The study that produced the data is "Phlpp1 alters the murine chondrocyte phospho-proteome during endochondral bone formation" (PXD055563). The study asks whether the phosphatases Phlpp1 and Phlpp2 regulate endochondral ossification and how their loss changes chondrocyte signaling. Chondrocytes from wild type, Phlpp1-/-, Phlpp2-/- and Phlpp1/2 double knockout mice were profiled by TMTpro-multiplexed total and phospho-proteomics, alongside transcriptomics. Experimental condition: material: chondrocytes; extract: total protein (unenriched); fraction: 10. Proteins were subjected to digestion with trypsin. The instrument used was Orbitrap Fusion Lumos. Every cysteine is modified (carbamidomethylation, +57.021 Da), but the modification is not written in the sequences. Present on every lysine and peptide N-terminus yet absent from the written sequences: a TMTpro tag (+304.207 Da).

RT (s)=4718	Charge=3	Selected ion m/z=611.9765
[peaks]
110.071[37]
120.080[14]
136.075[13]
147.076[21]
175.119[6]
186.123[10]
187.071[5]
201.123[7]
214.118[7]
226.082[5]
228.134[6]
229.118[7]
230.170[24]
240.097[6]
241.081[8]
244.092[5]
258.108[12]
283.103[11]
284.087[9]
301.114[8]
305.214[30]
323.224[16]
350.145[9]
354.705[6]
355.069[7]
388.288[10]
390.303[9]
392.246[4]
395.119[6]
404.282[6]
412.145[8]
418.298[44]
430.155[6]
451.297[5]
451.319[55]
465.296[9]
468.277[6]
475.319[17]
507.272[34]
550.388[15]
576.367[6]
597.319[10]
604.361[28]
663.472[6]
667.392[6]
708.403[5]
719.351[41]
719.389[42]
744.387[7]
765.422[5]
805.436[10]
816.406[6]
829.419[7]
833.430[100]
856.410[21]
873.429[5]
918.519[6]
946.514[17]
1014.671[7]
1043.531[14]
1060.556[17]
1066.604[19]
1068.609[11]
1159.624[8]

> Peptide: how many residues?
Its length is 14 residues.

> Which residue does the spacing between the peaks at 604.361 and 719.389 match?
Taking the difference yields 115.028, in agreement with aspartate (D), residue mass 115.027.

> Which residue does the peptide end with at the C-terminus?
That is glutamine (Q).

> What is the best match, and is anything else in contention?
- LGEDNINVVEGNEQ - confident, 99%

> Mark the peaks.
y1 147.076; y2-H2O 258.108; int. EGN-H2O 283.103; int. EGN 301.114; cleaved tag 305.214; a1 390.303; b1 418.298; y4-NH3 430.155; b2 475.319; a3 576.367; b3 604.361; b4 719.389; a5 805.436; b5-NH3 816.406; b5 833.430; a6 918.519; b6 946.514; b7-NH3 1043.531; b7 1060.556; b8 1159.624

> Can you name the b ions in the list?
b1, b2, b3, b4, b5, b6, b7 and b8.